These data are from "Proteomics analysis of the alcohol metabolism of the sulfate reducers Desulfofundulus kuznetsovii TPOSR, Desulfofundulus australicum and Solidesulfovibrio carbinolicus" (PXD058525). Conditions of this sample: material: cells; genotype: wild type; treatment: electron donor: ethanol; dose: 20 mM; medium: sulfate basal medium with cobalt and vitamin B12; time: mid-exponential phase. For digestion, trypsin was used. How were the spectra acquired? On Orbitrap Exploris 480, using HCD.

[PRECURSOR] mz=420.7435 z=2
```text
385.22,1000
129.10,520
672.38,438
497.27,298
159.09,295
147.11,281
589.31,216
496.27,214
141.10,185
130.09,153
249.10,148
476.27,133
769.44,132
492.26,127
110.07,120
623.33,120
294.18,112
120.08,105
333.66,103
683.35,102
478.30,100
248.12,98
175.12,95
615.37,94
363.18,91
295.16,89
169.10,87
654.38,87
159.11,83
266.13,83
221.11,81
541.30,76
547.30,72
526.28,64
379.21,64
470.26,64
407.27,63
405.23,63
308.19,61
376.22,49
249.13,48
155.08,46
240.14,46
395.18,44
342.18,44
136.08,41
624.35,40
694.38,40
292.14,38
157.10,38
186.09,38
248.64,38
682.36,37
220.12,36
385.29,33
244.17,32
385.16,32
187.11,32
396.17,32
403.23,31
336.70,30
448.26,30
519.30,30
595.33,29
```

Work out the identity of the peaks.
ion	m/z
y1 +K	147.11
y2 +F	294.18
y3 +L	407.27
y4 +A	478.30
y5 +H	615.37
y5^2	308.19
y6 +G	672.38
y6^2	336.70
y7 +P	769.44
y7^2	385.22
b2 +AP	169.10
b4 +GH	363.18
b6 +AL	547.30
b7 +F	694.38
y1-18	129.10
y1-17	130.09
a2	141.10
a6	519.30
PG internal	155.08
GHA internal	266.13
PGH internal	292.14
GHAL internal	379.21
PGHAL internal	476.27
PGHALF internal	623.33
H immonium	110.07
F immonium	120.08

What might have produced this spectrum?
APGHALFK
Certainty: confident, 99%

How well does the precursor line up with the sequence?
Calc. m/z 420.7400, error +8.4 ppm.

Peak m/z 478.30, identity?
m/z 478.30 represents y4, namely the last 4 residues (ALFK), charge 1+.

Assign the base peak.
m/z: 385.22 | Ion: y7^2 | Description: the last 7 residues (PGHALFK), charge 2+